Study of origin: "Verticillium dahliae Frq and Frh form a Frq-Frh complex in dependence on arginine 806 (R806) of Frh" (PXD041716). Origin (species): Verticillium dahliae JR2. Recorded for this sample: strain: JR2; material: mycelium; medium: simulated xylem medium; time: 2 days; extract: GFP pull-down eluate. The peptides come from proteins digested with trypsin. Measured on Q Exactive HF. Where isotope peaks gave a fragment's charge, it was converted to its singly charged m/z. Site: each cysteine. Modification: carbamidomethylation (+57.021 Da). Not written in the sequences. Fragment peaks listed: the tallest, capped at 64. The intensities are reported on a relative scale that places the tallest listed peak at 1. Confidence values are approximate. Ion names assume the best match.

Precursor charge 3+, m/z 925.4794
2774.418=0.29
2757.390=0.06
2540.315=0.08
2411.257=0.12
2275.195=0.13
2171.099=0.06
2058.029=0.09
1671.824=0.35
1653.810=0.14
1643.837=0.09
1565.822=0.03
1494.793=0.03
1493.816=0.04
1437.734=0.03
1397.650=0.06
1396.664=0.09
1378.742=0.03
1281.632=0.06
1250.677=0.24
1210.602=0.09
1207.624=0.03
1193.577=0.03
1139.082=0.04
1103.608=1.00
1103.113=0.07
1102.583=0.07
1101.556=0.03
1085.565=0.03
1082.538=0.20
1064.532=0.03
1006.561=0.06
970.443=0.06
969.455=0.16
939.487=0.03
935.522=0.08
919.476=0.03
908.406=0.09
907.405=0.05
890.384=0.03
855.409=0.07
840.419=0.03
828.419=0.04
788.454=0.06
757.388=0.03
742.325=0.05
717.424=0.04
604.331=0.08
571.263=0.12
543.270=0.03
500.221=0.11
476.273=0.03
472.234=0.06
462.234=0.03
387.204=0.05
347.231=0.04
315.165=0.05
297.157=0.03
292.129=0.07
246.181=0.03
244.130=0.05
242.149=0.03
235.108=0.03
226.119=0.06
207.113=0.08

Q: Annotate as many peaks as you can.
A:
207.11: a2
235.11: b2
242.15: int LQ
244.13: int DK
246.18: y2
292.13: b3
315.17: int ADK
347.23: y3
387.20: int PAFA
462.23: int ADKF
472.23: a5
476.27: y4
500.22: b5
543.27: a6
571.26: b6
604.33: y5
717.42: y6
742.33: b8
788.45: y7
855.41: b9
919.48: p-H2O 3+
935.52: y8
969.46: b10
1006.56: y9
1064.53: b11-H2O
1082.54: b11
1102.58: y20 2+
1103.61: y10
1193.58: b12-NH3
1210.60: b12
1250.68: y11
1281.63: b13
1396.66: b14
1493.82: y13
1643.84: a16
1653.81: b16-H2O
1671.82: b16
2058.03: b20
2171.10: b21
2275.20: y21
2540.32: y24
2774.42: p

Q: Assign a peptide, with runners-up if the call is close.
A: {"SFGAHAGNLNLQADKFPAFAIQETVK": "99%"}

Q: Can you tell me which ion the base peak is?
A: m/z 1103.608, ion y10, the last 10 residues (PAFAIQETVK), charge 1+.

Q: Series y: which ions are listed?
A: y2, y3, y4, y5, y6, y7, y8, y9, y10, y11, y13, y20, y21 and y24.

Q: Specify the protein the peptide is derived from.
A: Protein disulfide-isomerase (VDGE_03047, A0A444RQ49), residues 346 to 371; the same sequence is also encoded elsewhere (other genes: 1).